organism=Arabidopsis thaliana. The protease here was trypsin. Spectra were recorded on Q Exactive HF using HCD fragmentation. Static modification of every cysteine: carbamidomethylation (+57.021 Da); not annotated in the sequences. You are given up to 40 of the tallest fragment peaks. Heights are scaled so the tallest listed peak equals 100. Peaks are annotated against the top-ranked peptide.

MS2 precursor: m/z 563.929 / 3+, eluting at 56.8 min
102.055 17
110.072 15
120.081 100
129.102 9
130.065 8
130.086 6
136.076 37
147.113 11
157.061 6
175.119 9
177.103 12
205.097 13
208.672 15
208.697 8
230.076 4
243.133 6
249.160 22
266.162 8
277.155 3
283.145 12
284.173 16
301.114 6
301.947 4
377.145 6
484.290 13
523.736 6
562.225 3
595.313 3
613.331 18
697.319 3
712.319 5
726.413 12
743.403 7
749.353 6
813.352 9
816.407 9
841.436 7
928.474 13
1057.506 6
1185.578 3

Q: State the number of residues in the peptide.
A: Peptide length = 16 residues.

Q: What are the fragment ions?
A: [(120.081, "imm(F)"), (613.331, "y5"), (102.055, "imm(E)"), (284.173, "y2"), (110.072, "imm(H)"), (928.474, "y8"), (205.097, "b2"), (484.290, "y4"), (726.413, "y6"), (177.103, "a2"), (147.113, "y1"), (129.102, "y1-H2O"), (266.162, "y2-H2O"), (841.436, "y7"), (1057.506, "y9"), (377.145, "b4"), (130.086, "y1-NH3"), (243.133, "internal-LE"), (301.114, "internal-GDQ"), (230.076, "internal-GGD"), (1185.578, "y11"), (562.225, "b6"), (595.313, "y5-H2O")]

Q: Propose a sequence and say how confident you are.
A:
  FGGDQGAESDLESIHK (99%)

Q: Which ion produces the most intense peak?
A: m/z 120.081 is due to imm(F), that is, the immonium ion of phenylalanine.